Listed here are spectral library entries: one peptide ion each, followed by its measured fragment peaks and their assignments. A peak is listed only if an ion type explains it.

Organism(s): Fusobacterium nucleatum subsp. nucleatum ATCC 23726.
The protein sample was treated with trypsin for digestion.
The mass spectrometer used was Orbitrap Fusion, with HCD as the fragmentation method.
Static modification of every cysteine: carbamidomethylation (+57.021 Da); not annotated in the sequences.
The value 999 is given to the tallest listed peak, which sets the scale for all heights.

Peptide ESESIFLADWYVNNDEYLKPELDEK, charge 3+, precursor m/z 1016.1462
159.092	190	imm W
189.087	67	a2
199.072	355	b2-H2O
217.082	201	b2
258.146	155	y2-H2O
276.156	147	y2
286.104	86	internal SES-H2O
300.156	70	internal LAD
304.115	53	internal SES
328.115	167	b3-H2O
340.188	69	internal PEL
346.126	53	b3
348.193	63	internal SIF
355.199	146	internal KPE
373.152	162	internal ADW
391.184	96	y3
415.147	288	b4-H2O
433.158	55	b4
447.226	77	internal FLAD
455.215	132	internal PELD
465.178	102	internal DWY
468.283	80	internal LKPE
504.268	140	y4
528.233	129	b5-H2O
536.216	84	internal ADWY
584.259	69	internal PELDE
633.309	85	y5
675.301	72	b6-H2O
712.356	130	y6-H2O
730.364	999	y6
840.448	66	y7-H2O
858.460	271	y7
971.544	102	y8
1134.607	100	y9
1263.649	78	y10
1606.762	125	y13
1705.830	75	y14
Probability: 0.99

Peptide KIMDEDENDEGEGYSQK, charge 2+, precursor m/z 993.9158
214.191	184	a2
216.098	187	internal SQ
224.176	192	b2-H2O
225.160	123	b2-NH3
230.077	95	internal ND
242.187	244	b2
244.093	125	internal EN
245.077	184	internal DE
247.075	168	internal MD
257.161	211	y2-H2O
258.145	469	y2-NH3
275.172	267	y2
345.233	120	a3
355.217	233	b3-H2O
359.120	102	internal DEN
360.104	129	internal DED
360.159	136	internal IMD
362.204	946	y3
373.227	355	b3
376.118	180	internal MDE
379.163	93	internal YSQ
488.255	457	b4
489.146	94	internal DEDE
491.143	131	internal MDED
525.269	273	y4
582.289	999	y5
617.300	106	b5
711.331	307	y6
732.328	297	b6
768.354	800	y7
861.369	156	b7
879.385	200	y8-H2O
880.381	209	y8-H2O iso1
897.396	433	y8
1012.422	313	y9
1090.438	243	b9
1109.447	150	y10-NH3
1126.466	397	y10
1219.479	121	b10
1238.492	182	y11-NH3
1255.505	285	y11
1276.501	128	b11
1353.510	124	y12-NH3
1370.532	377	y12
1405.547	143	b12
1462.571	118	b13
1499.577	121	y13
1614.603	267	y14
1745.641	392	y15
Probability: 0.99

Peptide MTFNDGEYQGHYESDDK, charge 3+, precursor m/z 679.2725
205.101	723	a2
215.085	410	b2-H2O
233.096	408	b2
244.130	110	y2-H2O
262.140	999	y2
287.099	137	internal NDG
302.099	242	internal DGE
362.154	164	b3-H2O
377.146	165	internal FND
416.143	142	internal NDGE
464.200	478	y4
575.234	115	y5-H2O
593.243	364	y5
621.260	166	y10++
714.292	229	y12++
756.307	676	y6
771.806	115	y13++
820.314	137	y14-NH3++
828.827	153	y14++
893.365	311	y7
932.369	124	y8-H2O
950.387	982	y8
1061.422	338	y9-NH3
1078.445	199	y9
1241.508	336	y10
1427.572	160	y12
Probability: 0.99